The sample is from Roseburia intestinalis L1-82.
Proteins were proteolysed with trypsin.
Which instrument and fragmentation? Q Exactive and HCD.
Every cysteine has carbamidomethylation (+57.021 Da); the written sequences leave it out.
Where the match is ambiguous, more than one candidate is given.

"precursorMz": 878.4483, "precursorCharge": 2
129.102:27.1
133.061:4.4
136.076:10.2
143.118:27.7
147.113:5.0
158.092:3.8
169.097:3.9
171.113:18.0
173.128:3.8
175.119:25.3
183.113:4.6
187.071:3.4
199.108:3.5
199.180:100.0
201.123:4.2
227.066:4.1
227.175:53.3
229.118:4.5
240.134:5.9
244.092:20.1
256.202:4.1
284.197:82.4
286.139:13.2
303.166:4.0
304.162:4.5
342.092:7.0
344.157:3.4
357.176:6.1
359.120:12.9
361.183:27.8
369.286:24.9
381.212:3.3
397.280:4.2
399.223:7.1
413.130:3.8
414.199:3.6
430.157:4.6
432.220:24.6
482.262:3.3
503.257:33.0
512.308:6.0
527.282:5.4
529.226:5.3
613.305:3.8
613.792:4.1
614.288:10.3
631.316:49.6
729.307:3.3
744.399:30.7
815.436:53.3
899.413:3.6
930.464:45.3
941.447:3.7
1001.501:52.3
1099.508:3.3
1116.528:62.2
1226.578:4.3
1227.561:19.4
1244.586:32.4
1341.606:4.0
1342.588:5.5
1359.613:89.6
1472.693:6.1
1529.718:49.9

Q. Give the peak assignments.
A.
* 175.119 = y1 +R
* 304.162 = y2 +E
* 361.183 = y3 +G
* 432.220 = y4 +A
* 503.257 = y5 +A
* 631.316 = y6 +Q
* 744.399 = y7 +I
* 815.436 = y8 +A
* 930.464 = y9 +D
* 1001.501 = y10 +A
* 1116.528 = y11 +D
* 1244.586 = y12 +Q
* 1359.613 = y13 +D
* 1472.693 = y14 +I
* 1529.718 = y15 +G
* 227.175 = b2 +LI
* 284.197 = b3 +G
* 397.280 = b4 +I
* 512.308 = b5 +D
* 158.092 = y1-NH3
* 344.157 = y3-NH3
* 613.305 = y6-H2O
* 614.288 = y6-NH3
* 1099.508 = y11-NH3
* 1226.578 = y12-H2O
* 1227.561 = y12-NH3
* 613.792 = y12-H2O 2+
* 1341.606 = y13-H2O
* 1342.588 = y13-NH3
* 199.180 = a2
* 256.202 = a3
* 369.286 = a4
* 143.118 = internal IG-CO
* 171.113 = internal IG
* 187.071 = internal DA
* 201.123 = internal ID-CO
* 229.118 = internal ID
* 244.092 = internal DQ
* 286.139 = internal GID
* 357.176 = internal IDQ
* 359.120 = internal DQD
* 399.223 = internal IGID
* 414.199 = internal GIDQ
* 430.157 = internal DQDA

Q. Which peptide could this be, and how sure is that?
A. LIGIDQDADAIQAAGER
Chance of being right: 0.99

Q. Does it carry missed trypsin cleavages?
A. None.